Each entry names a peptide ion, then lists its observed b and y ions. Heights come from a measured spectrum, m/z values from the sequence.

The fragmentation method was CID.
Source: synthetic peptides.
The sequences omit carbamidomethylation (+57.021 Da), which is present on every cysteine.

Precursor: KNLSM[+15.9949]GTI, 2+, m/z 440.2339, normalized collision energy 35
132.102 [17] y1
233.150 [5] y2
243.145 [4] b2
290.171 [13] y3
356.229 [31] b3
374.687 [84] b7++
524.238 [41] y5
590.297 [28] b5
637.323 [7] y6
647.318 [7] b6
748.366 [100] b7

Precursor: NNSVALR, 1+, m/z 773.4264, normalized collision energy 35
229.093 [21] b2
288.203 [49] y2
316.125 [14] b3
359.240 [70] y3
415.194 [23] b4
458.309 [56] y4
486.231 [72] b5
545.341 [91] y5
599.315 [100] b6
659.383 [63] y6

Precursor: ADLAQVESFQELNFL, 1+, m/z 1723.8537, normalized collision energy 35
598.320 [1] b6
727.362 [3] b7
763.398 [3] y6
814.394 [5] b8
910.467 [2] y7
961.463 [9] b9
997.499 [3] y8
1089.521 [7] b10
1126.542 [3] y9
1218.564 [23] b11
1225.610 [2] y10
1331.648 [27] b12
1353.668 [3] y11
1445.691 [24] b13
1592.759 [100] b14

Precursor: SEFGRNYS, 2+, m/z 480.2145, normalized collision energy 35
217.082 [44] b2
269.113 [4] y2
346.162 [2] b6++
364.150 [11] b3
372.177 [56] y6++
427.693 [69] b7++
436.698 [3] y7++
539.257 [2] y4
577.273 [3] b5
596.279 [31] y5
691.316 [6] b6
743.347 [100] y6
854.379 [11] b7